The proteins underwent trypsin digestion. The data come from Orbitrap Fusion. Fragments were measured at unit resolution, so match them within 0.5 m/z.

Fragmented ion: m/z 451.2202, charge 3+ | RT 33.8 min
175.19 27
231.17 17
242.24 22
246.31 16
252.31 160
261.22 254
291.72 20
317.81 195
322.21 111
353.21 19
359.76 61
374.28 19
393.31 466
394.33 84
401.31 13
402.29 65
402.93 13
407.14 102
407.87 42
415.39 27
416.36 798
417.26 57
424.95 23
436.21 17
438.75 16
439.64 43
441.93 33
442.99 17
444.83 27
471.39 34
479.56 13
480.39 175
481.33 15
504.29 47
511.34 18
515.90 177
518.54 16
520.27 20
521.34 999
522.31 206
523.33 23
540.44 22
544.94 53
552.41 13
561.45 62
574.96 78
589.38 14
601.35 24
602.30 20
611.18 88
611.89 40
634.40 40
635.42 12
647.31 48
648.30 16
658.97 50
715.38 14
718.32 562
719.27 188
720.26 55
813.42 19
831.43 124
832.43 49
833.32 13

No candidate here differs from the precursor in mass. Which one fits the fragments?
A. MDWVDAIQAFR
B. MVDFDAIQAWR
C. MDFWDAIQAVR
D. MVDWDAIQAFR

Answer: D
The number of matched b and y ions is 12 for A, 4 for B, 4 for C and 14 for D.

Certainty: confident
Interpreted peaks:
ion	m/z
y1	175.19
y2	322.21
y3	393.31
y4	521.34
y4++	261.22
y5	634.40
y5++	317.81
y9++	561.45
y10++	611.18
b5	647.31
b6	718.32
b6++	359.76
b7	831.43
b7++	416.36
b8++	480.39
b9++	515.90
b7-H2O++	407.14
b8-H2O++	471.39
y3 isotope	394.33
y4 isotope	522.31
y5 isotope	635.42
b5 isotope	648.30
b6 isotope	719.27
b7 isotope	832.43